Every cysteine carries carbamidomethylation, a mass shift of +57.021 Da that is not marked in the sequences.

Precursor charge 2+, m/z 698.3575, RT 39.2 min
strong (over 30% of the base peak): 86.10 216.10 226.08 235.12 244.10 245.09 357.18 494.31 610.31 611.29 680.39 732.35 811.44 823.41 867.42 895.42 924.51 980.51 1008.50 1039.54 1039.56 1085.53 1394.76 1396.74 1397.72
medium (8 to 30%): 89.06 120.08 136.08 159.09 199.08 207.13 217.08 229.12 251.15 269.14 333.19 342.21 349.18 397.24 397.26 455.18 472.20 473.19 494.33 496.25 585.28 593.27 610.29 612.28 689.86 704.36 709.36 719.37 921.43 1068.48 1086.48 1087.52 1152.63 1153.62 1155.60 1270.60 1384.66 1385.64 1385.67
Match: NELDLMWPHLK
ID confidence: 0.99
Precursor error: -0.9 ppm
Bond coverage: 7 of 10
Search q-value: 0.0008
Precursor neutral mass: 1394.700 Da
Order not shown by the fragments: N1-E2, H9-K11
Peaks accounted for:
imm. L/I	86.10
imm. W	159.09
b2-H2O	226.08
b2	244.10
int LDL	342.21
b3	357.18
y3	397.26
b4-NH3	455.18
b4	472.20
y4	494.31
b5	585.28
y5	680.39
prec-NH3^2+	689.86
y6	811.44
y7	924.51
y8	1039.54
y9	1152.63
Further peaks fit a co-eluting peptide: ERPYWYLFDNVNYTGR, charge 3, m/z 698.34; its peaks: y3 333.19, y4 496.25, b5 732.35, y7 823.41, b7 1008.50, b9 1270.60

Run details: The specimen is from Schistosoma haematobium. First in-depth proteomic characterisation of Schistosoma haematobium extracts that interact with the host: adult excretory/secretory products, adult tegument, egg excretory/secretory products and soluble egg antigens. Adult ES, tegument and egg ES were fractionated by OFFGEL electrophoresis into 24 fractions per replicate, while soluble egg antigen samples were digested in solution; numbers of replicates differ between extracts. Experimental condition: run type: fraction series; strain: Egyptian strain; extract: OFFGEL fraction, trypsin digest; fraction: 8. The protease here was trypsin. Note that the instrument was TripleTOF 5600.